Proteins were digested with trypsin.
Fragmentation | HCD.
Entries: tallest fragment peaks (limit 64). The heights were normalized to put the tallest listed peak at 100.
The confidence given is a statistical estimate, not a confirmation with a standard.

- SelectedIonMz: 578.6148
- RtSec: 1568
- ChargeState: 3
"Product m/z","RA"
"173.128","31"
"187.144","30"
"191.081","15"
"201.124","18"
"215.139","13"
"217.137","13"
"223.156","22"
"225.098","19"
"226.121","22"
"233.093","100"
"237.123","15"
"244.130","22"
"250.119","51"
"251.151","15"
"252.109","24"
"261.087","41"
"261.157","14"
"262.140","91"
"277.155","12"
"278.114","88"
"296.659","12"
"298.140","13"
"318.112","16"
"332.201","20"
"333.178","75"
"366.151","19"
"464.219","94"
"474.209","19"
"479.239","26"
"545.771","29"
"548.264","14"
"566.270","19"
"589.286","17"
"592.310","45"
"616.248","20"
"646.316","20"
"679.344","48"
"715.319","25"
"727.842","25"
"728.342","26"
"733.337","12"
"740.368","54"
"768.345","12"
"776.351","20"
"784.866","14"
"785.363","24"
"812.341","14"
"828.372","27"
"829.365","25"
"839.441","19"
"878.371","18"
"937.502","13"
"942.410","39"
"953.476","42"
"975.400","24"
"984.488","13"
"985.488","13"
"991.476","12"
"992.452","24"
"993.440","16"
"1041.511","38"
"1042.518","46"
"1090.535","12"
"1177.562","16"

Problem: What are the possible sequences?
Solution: HNNISFDNISPYANK (prob. 99%)

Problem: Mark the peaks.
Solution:
- 261.16: y2
- 592.31: y5
- 296.66: y5^2+
- 679.34: y6
- 252.11: b2
- 366.15: b3
- 479.24: b4
- 566.27: b5
- 828.37: b7
- 942.41: b8
- 244.13: y2-17
- 548.26: b5-18
- 728.34: b13-18^2+
- 785.36: b14-18^2+